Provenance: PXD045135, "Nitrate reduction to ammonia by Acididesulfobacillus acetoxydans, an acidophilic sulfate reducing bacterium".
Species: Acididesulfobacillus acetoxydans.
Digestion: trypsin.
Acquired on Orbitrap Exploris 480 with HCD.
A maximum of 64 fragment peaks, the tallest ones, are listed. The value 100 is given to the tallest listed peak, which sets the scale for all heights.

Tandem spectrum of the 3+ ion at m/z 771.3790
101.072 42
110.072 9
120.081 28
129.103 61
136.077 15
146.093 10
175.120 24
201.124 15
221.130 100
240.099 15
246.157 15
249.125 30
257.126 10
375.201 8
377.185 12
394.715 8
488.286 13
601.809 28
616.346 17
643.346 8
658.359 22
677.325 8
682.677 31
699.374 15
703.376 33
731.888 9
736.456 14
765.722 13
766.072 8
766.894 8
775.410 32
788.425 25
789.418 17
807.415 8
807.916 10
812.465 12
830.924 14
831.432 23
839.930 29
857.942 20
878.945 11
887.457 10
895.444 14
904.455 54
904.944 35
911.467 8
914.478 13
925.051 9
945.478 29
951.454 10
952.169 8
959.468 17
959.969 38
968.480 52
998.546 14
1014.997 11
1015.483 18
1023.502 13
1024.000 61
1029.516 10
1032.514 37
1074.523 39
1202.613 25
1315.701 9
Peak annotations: [(175.120, "y1 +R"), (246.157, "y2 +A"), (375.201, "y3 +E"), (488.286, "y4 +I"), (616.346, "y5 +Q"), (703.376, "y6 +S"), (831.432, "y7 +Q"), (945.478, "y8 +N"), (1074.523, "y9 +E"), (1202.613, "y10 +K"), (601.809, "y10^2"), (1315.701, "y11 +L"), (658.359, "y11^2"), (731.888, "y12^2 +F"), (775.410, "y13^2 +S"), (839.930, "y14^2 +E"), (904.455, "y15^2 +E"), (968.480, "y16^2 +Q"), (1032.514, "y17^2 +Q"), (249.125, "b2 +TF"), (377.185, "b3 +Q"), (766.894, "y13-17^2"), (830.924, "y14-18^2"), (895.444, "y15-18^2"), (959.468, "y16-18^2"), (959.969, "y16-17^2"), (1023.502, "y17-18^2"), (1024.000, "y17-17^2"), (221.130, "a2"), (257.126, "internal-QQ"), (101.072, "imm Q"), (120.081, "imm F")]
Rank 1: TFQQEESFLKENQSQIEAR
Confidence: confident
PTMs: none
Elemental formula: C99H154N28O36
Theoretical neutral mass: 2311.1081 Da
Bonds covered: 17 of 18
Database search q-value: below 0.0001
Source protein: Nuclease SbcCD subunit C (DEACI_0396, A0A8S0VVR2)
Order not shown by the fragments: T1-F2